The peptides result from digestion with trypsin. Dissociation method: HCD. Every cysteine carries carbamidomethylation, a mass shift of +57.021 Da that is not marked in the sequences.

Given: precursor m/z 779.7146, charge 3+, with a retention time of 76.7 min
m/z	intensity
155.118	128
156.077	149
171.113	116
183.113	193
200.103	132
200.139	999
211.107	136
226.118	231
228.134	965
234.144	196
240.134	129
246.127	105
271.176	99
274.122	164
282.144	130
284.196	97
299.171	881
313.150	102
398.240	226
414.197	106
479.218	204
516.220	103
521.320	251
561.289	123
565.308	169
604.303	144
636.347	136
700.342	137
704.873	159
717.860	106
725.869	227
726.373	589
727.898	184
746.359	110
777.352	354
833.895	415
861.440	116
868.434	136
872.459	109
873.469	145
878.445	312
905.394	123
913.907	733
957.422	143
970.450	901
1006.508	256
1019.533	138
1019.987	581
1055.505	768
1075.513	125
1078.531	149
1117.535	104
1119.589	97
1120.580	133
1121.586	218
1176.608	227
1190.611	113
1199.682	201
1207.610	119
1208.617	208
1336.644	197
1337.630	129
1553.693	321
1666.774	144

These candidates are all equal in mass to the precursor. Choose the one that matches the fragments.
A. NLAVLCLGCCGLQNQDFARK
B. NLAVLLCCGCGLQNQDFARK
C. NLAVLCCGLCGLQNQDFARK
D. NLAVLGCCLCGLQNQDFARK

A; NLAVLCLGCCGLQNQDFARK. Matches (b and y ions) = 18 for A, 16 for B, 16 for C and 14 for D.

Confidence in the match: 0.99
Peak assignments: y4 (521.320), y5 (636.347), y7 (878.445), y8 (1006.508), y9 (1119.589), y10 (1176.608), y11 (1336.644), y13 (1553.693), y13^2 (777.352), y14 (1666.774), y14^2 (833.895), y15^2 (913.907), y16^2 (970.450), y17^2 (1019.987), y18^2 (1055.505), b2 (228.134), b3 (299.171), b4 (398.240), y15-NH3^2 (905.394), b2-NH3 (211.107), b3-NH3 (282.144), a2 (200.139), a3 (271.176), internal-AV (171.113), internal-LC-CO (246.127), internal-LC (274.122), internal-LAV (284.196)